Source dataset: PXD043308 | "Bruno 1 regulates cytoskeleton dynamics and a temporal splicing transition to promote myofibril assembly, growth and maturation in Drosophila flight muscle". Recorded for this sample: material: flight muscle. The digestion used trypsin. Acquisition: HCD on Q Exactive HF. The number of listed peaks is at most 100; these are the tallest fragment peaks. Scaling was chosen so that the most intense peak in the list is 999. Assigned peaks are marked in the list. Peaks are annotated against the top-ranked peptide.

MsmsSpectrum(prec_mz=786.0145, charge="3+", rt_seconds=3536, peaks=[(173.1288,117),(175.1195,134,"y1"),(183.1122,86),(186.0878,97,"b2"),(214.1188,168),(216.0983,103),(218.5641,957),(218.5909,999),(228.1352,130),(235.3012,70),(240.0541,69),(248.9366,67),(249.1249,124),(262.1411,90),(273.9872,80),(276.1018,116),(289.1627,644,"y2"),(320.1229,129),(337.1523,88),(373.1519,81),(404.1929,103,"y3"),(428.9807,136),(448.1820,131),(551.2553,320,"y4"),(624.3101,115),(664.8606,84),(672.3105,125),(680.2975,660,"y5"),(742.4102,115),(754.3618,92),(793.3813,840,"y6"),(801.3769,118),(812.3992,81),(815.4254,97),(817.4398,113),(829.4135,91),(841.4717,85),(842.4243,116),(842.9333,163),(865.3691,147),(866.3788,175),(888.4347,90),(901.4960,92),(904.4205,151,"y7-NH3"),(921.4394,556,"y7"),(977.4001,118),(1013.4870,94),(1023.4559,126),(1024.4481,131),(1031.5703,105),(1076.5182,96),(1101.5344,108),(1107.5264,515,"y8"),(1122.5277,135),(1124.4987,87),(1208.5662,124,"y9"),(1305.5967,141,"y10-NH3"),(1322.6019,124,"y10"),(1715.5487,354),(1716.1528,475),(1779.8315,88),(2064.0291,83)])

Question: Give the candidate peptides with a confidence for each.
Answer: NAM[Oxidation]QSGTDNVNTWQIEFDNR
Chance of being right: 0.99

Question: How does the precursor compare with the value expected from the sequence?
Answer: Taking 786.0135 as the calculated m/z, the error equals +1.3 ppm.

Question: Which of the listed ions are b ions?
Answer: b2.

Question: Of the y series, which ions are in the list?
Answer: y1, y2, y3, y4, y5, y6, y7, y8, y9 and y10.